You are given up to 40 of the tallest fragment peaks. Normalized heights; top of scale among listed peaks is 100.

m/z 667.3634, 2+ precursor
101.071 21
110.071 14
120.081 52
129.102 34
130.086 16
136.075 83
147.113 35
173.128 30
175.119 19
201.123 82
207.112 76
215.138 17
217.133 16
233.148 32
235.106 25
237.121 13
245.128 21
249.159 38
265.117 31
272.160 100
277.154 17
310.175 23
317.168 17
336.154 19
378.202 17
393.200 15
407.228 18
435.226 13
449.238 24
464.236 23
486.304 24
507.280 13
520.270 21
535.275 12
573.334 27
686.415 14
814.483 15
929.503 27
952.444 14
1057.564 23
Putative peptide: YLQDQLSPLTR (90%)
Bonds covered: 7 of 10 | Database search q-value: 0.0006 | Stretches of unproven order: Y1-L2, P8-T10
Fragment annotation: 101.071 is immonium Q, 136.075 is immonium Y, 175.119 is y1, 249.159 is a2, 277.154 is b2, 486.304 is y4, 573.334 is y5, 686.415 is y6, 814.483 is y7, 929.503 is y8, 1057.564 is y9

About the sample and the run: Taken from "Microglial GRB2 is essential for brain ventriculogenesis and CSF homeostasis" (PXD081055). The biological source of the sample is Mus musculus. Conditions of this sample: material: whole brain; genotype: wild type (Grb2 fl/fl control). Enzyme used for proteolysis: trypsin. Precursors were fragmented using HCD; instrument: Q Exactive Plus.